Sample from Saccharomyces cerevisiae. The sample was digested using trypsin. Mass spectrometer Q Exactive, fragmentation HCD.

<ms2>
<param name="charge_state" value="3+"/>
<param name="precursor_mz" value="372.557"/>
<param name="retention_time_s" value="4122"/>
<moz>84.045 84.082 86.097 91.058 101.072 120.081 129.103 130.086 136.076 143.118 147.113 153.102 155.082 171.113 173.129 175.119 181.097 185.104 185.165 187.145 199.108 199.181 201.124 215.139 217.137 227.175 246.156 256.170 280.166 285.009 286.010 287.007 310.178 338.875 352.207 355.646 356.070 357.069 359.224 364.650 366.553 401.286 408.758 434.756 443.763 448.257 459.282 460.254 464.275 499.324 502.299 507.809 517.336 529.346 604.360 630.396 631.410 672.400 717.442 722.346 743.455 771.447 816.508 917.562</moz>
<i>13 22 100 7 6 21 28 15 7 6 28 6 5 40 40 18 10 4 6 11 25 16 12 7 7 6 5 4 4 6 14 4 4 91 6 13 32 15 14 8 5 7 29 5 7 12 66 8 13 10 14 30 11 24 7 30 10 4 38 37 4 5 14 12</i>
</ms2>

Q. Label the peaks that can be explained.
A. 147.113 is y1 +K, 448.257 is y4 +PGF, 604.360 is y5 +R, 717.442 is y6 +I, 359.224 is y6++, 816.508 is y7 +V, 408.758 is y7++, 917.562 is y8 +T, 459.282 is y8++, 507.809 is y9++ +P, 338.875 is y9+++, 199.108 is b2 +TP, 129.103 is y1-H2O, 130.086 is y1-NH3, 181.097 is b2-H2O, 171.113 is a2, 366.553 is precursor-H2O+++, 155.082 is internal PG, 173.129 is internal TV-CO, 201.124 is internal TV, 84.082 is immonium K-NH3, 86.097 is immonium L/I, 120.081 is immonium F

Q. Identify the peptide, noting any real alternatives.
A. TPTVIRPGFK - 99%